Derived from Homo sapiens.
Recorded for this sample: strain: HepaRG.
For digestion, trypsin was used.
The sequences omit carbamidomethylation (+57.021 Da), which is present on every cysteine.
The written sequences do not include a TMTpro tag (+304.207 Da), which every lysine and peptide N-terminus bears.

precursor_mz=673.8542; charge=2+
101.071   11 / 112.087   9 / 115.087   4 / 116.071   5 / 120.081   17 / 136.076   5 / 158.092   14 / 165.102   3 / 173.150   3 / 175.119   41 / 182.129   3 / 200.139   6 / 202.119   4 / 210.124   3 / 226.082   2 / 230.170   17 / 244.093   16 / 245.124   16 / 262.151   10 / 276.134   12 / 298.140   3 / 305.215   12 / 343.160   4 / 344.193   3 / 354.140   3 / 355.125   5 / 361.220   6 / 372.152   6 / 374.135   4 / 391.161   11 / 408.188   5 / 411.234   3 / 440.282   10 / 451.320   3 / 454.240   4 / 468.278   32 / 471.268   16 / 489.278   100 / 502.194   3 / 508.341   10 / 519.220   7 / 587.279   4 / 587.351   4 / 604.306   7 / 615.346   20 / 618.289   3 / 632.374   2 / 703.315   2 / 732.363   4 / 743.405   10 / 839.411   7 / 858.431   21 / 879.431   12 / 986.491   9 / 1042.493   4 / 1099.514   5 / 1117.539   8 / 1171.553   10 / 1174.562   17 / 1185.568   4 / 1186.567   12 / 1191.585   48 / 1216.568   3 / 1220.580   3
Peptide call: YFQDQVSR 99%
PTMs: only the fixed ones | Monoisotopic mass: 1345.6951 Da | Error: -0.9 ppm | Share of listed intensity explained: 67% | Cleavages seen: 7 of 7 | Source protein: Apolipoprotein L2 (APOL2, Q9BQE5) | Neutral mass: 1345.694 Da | Residues whose order the peaks leave open: none
Peak annotations:
ion	m/z
immonium Q	101.071
immonium R-NH3	112.087
immonium F	120.081
immonium Y	136.076
y1-NH3	158.092
y1	175.119
int. QD	244.093
y2-NH3	245.124
y2	262.151
int. FQ	276.134
whole tag	305.215
int. DQV	343.160
y3-NH3	344.193
y3	361.220
int. QDQ	372.152
int. FQD	391.161
a1	440.282
b1	468.278
y4-H2O	471.268
y4	489.278
int. FQDQ	519.220
y5-NH3	587.279
a2	587.351
y5	604.306
b2	615.346
y6	732.363
b3	743.405
b4	858.431
y7	879.431
b5	986.491